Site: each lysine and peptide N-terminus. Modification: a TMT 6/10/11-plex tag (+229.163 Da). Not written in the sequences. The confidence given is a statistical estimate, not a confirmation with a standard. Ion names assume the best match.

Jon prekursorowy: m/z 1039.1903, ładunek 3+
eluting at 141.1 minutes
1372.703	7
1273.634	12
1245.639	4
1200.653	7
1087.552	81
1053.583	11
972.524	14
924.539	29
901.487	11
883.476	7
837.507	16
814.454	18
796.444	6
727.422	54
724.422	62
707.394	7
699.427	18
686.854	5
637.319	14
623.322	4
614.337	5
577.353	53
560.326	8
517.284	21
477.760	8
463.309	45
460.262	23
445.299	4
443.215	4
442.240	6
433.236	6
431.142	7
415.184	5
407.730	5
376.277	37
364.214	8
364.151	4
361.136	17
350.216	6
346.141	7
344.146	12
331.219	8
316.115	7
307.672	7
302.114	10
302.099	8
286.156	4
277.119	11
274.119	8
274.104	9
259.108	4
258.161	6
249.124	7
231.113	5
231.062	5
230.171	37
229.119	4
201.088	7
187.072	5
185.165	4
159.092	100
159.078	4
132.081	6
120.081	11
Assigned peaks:
120.081	imm. F
159.078	int. SA
159.092	imm. W
187.072	int. EG
201.088	int. AE
229.119	int. LD
230.171	tag ion
231.062	int. DD
249.124	int. EF-28
258.161	int. WV-28
259.108	int. EF-18
274.104	int. SAD
274.119	int. DW-28
277.119	int. EF
286.156	int. WV
302.099	int. DDA
302.114	int. DW
316.115	int. DAE
331.219	b1
344.146	int. LDD
346.141	int. FES-18
361.136	int. SSAD
364.151	int. FES
376.277	y1
415.184	int. LDDA
431.142	int. DDAE
443.215	int. VLDD
445.299	y2-18
460.262	b2
463.309	y2
517.284	b3
560.326	y3-17
577.353	y3
614.337	b4
699.427	a5
707.394	y4-17
724.422	y4
727.422	b5
796.444	b6-18
814.454	b6
837.507	y5
883.476	b7-18
901.487	b7
924.539	y6
972.524	b8
1053.583	y7
1087.552	b9
1200.653	y8
1245.639	a10
1273.634	b10
1372.703	b11
Candidate: TEGPISSADWVLDDAEFESLFNSK (99%)
Formula: C134[13C]8H213N29[15N]2O47; Theoretical neutral mass: 3114.5439 Da; Mass error: +1.7 ppm; Cleavages seen: 19 of 23; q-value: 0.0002; Measured neutral mass: 3114.549 Da; Order not shown by the fragments: L12-E16

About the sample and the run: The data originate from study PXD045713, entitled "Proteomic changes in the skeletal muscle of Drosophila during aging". Organism: Drosophila melanogaster. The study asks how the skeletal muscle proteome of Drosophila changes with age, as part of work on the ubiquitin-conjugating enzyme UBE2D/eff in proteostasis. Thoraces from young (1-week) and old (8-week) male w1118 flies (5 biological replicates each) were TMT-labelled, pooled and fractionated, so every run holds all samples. The sample: run type: fraction series; strain: w1118; material: thorax (skeletal muscle), male; mixed conditions: age 1 week and 8 weeks; fraction: 15. Cleavage enzyme: trypsin. Instrument = Orbitrap Fusion; fragmentation = HCD.